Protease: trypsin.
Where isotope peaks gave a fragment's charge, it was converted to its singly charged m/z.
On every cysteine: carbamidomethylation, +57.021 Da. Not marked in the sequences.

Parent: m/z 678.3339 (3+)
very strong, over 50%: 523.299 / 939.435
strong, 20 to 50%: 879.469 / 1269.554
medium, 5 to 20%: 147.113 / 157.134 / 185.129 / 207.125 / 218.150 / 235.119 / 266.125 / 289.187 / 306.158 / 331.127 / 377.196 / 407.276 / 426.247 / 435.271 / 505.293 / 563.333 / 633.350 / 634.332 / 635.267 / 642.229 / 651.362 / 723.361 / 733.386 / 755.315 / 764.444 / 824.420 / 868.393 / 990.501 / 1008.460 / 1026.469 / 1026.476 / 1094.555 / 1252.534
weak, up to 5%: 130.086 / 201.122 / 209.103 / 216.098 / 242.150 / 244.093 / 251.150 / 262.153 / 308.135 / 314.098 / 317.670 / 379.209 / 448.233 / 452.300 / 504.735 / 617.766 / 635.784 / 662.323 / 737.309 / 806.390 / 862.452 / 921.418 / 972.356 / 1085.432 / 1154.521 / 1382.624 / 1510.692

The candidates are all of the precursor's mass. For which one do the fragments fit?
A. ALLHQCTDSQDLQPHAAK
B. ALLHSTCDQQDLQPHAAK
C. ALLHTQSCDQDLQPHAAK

A, sequence ALLHQCTDSQDLQPHAAK. Number of matched b and y ions: 20 for A, 17 for B and 17 for C.

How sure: almost certain
Marked peaks: 130.086: y1-17, 147.113: y1, 157.134: a2, 185.129: b2, 201.122: y2-17, 207.125: internal-PH-28, 209.103: internal-HA, 216.098: internal-SQ, 218.150: y2, 235.119: internal-PH, 242.150: internal-LQ, 244.093: internal-QD, 251.150: internal-LH, 262.153: y5^2, 266.125: internal-HQ, 289.187: y3, 306.158: internal-PHA, 317.670: y6-17^2, 331.127: internal-DSQ, 377.196: internal-PHAA, 379.209: internal-LHQ, 407.276: a4, 426.247: y4, 435.271: b4, 504.735: b9-18^2, 523.299: y5, 563.333: b5, 634.332: y6-17, 651.362: y6, 723.361: b6, 764.444: y7, 868.393: y15^2, 879.469: y8, 921.418: b8-18, 939.435: b8, 990.501: y9-17, 1008.460: b9-18, 1026.469: b9, 1094.555: y10, 1154.521: b10, 1252.534: b11-17, 1269.554: b11, 1510.692: b13